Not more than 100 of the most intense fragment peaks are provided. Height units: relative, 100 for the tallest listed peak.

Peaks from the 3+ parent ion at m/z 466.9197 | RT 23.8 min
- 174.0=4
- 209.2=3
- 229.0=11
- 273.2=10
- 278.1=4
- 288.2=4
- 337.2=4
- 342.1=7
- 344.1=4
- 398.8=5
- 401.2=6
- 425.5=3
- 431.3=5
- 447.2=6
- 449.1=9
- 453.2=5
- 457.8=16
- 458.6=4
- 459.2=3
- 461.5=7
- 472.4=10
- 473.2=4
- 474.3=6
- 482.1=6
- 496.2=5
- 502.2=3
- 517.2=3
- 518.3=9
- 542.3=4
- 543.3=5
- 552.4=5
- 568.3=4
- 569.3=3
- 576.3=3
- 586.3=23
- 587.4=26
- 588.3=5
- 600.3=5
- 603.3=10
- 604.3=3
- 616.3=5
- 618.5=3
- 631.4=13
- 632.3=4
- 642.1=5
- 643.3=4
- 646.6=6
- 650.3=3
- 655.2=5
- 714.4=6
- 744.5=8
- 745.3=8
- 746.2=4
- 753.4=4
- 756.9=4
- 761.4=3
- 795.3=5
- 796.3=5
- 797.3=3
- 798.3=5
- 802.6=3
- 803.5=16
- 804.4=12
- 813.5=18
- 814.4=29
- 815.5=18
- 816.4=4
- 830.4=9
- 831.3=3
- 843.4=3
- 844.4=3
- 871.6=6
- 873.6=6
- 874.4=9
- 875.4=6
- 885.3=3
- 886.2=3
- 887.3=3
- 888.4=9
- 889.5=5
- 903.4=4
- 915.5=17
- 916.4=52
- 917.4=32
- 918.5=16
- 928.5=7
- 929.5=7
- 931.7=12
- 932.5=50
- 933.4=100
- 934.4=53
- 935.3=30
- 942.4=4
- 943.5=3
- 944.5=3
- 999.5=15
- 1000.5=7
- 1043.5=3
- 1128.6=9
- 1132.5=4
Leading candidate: RVAQNNIEGELR
Confidence: high, 98%
Formula: C57H99N21O20; Calculated mass: 1397.7375 Da; Intensity explained: 18%; Bonds covered: 7 of 11; Protein match: Tyrosine-protein phosphatase CDC14 (CDC14, Q00684); Residues: 377-388; Organism: Saccharomyces cerevisiae; Residues the ladder does not order: R1-V2, A3-Q4, N6-I7, L11-R12
Marked peaks: 273.2 c2; 288.2 y2; 472.4 c4; 474.3 y4; 586.3 c5; 587.4 z5; 603.3 y5; 813.5 c7; 814.4 z7; 830.4 y7; 928.5 z8; 999.5 c9; 1128.6 c10

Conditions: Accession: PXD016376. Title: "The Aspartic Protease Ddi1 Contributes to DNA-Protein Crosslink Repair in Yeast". This sample is of Saccharomyces cerevisiae origin. Sample conditions: material: chromatin fraction. The peptides come from proteins digested with trypsin. Tandem mass spectra were obtained on Orbitrap Fusion by means of EThcD fragmentation. Fragment masses are of low resolution, good to about 0.5 m/z.